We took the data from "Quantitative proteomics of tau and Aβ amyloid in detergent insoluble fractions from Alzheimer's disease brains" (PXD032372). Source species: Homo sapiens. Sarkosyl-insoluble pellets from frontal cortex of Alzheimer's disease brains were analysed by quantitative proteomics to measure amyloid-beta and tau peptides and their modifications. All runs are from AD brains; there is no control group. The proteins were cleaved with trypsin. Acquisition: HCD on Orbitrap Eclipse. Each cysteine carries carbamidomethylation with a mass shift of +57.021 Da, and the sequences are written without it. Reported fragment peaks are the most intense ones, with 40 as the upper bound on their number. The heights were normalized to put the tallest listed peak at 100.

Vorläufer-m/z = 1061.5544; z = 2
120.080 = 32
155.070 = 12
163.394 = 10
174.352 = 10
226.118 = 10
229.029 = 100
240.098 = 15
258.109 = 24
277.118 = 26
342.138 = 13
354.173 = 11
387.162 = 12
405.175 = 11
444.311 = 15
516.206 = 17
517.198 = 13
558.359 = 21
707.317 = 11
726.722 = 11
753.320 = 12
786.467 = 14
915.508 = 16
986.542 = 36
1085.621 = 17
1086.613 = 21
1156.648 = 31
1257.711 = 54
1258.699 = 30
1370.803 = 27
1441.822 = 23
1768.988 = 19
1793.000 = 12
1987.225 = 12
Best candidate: EQFEFALTAVAEEVNAILK
Reliability: firm
Other possibilities: nothing close
Modified residues: none | Calculated monoisotopic mass: 2121.0994 Da | Error: -2.4 ppm | Bond coverage: 12 of 18 | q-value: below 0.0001 | Taxon: Homo sapiens
What each peak is: {"y4": 444.31, "y5": 558.36, "y7": 786.47, "y8": 915.51, "y9": 986.54, "y10": 1085.62, "y11": 1156.65, "y12": 1257.71, "y13": 1370.80, "y14": 1441.82, "b2": 258.11, "b3": 405.18, "b2-18": 240.10, "b3-18": 387.16, "b4-18": 516.21, "b4-17": 517.20, "int FE": 277.12, "imm. F": 120.08}